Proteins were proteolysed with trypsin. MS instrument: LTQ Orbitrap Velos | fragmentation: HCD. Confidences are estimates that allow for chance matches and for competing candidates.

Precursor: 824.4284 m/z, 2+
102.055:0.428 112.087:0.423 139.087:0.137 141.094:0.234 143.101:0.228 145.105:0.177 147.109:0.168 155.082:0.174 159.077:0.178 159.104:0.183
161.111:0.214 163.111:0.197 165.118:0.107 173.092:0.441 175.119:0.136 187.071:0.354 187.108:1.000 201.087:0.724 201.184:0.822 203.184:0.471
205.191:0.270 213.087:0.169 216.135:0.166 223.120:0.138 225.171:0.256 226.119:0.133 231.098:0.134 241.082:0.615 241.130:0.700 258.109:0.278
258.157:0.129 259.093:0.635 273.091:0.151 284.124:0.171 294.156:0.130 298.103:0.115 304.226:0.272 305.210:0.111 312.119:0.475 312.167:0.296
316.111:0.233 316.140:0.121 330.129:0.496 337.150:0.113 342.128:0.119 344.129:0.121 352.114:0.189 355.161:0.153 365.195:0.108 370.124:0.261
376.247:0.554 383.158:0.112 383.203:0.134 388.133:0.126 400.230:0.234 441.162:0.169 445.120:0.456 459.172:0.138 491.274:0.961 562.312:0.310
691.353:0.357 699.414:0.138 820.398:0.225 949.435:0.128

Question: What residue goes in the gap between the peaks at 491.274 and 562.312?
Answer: Difference 71.038, in line with alanine (A) (residue mass 71.037).

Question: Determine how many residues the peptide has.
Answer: 13 residues in total.

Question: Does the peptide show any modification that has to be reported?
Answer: Yep: an iTRAQ 8-plex tag on the N-terminus.

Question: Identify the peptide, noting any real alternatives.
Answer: [iTRAQ8plex]-ADAEEEAATRIPA (99%)

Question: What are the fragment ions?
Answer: 187.108 [y2+] | 699.414 [y7+] | 376.247 [b1+] | 491.274 [b2+] | 562.312 [b3+] | 691.353 [b4+] | 820.398 [b5+] | 949.435 [b6+] | 298.103 [int. DAE-H2O] | 312.119 [int. AEE-H2O] | 316.111 [int. DAE] | 330.129 [int. AEE] | 370.124 [int. EEE-H2O] | 388.133 [int. EEE] | 400.230 [int. AATR] | 459.172 [int. AEEE] | 102.055 [imm E] | 112.087 [imm R-NH3] | 305.210 [whole tag]

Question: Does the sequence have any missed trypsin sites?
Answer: 1 found, after R10.

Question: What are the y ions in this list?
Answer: y2 and y7.

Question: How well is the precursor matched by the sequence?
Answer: theoretical_mz=824.4282; error=+0.3 ppm.

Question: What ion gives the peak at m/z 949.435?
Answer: The ion b6+ gives the peak at m/z 949.435; it corresponds to the first 6 residues (ADAEEE), charge 1+.